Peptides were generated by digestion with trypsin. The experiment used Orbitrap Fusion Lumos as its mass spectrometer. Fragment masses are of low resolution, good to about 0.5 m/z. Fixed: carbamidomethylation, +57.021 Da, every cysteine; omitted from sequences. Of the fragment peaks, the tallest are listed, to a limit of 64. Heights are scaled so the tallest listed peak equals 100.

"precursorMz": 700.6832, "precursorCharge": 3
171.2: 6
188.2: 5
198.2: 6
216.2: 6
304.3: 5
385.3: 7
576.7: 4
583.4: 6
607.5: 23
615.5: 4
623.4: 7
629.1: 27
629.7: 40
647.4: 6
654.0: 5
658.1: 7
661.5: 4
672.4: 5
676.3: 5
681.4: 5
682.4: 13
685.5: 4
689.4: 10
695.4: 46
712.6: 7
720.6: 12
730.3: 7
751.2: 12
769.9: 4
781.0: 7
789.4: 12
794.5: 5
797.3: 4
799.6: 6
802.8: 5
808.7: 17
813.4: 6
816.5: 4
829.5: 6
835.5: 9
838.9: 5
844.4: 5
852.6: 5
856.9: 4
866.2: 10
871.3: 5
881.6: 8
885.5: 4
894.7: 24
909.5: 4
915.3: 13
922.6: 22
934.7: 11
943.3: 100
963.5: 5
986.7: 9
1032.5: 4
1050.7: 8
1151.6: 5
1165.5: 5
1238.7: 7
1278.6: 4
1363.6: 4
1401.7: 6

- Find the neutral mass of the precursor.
  2099.028 Da, where the mass equals 3 times (m/z − 1.00728).

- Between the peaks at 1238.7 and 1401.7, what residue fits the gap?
  The gap comes to 163.0. The residue that fits is tyrosine (Y), residue mass 163.1.

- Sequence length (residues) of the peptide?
  19 amino acid residues.

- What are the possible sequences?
  QSPGDDVYSTKSDLPVHVR, probability 99%

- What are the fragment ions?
  y17^2 943.3
y17^3 629.1
y16^2 894.7
y5 607.5
y8 922.6
y14^2 808.7
y13^2 751.2
y6 720.6
y15^2 866.2
y7 835.5
y18^2 986.7
y9 1050.7
y11 1238.7
b2 216.2
b2-H2O 198.2
y12 1401.7
b8-H2O 844.4
a2 188.2
y5^2 304.3
y10 1151.6
b7-H2O 681.4
b18^2 963.5
y16-H2O^2 885.5
b10-H2O 1032.5